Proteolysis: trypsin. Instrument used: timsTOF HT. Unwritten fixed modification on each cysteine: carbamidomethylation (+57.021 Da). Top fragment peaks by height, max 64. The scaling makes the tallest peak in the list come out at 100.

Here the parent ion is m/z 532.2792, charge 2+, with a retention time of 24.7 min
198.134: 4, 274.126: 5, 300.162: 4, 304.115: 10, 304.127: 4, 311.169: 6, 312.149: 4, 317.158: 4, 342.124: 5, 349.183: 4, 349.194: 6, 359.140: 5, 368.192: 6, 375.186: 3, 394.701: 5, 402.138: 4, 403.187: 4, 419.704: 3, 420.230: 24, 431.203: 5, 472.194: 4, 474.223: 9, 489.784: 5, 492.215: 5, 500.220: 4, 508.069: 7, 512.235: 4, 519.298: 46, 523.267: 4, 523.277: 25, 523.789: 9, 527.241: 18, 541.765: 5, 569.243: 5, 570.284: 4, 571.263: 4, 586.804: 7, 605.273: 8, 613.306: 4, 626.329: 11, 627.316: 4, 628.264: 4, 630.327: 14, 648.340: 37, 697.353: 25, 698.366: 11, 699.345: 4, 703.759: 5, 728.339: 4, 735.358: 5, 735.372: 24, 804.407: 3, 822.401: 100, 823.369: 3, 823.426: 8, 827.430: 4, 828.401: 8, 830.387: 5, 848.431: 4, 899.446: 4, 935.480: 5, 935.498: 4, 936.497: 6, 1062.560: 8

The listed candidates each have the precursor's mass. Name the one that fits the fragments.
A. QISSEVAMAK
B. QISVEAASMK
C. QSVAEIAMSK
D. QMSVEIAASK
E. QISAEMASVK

A (QISSEVAMAK). Tally of matched b and y ions: 8 for A, 4 for B, 1 for C, 1 for D and 4 for E.

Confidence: 0.99
Peaks accounted for: [(304.115, "internal-SSE"), (311.169, "b3-H2O"), (349.194, "y3"), (368.192, "y7²⁺"), (403.187, "y8-NH3²⁺"), (420.230, "y4"), (519.298, "y5"), (523.267, "parent-H2O²⁺"), (527.241, "b5-H2O"), (630.327, "y6-H2O"), (648.340, "y6"), (697.353, "b7-H2O"), (735.372, "y7"), (804.407, "y8-H2O"), (822.401, "y8"), (828.401, "b8-H2O"), (899.446, "b9-H2O"), (935.480, "y9")]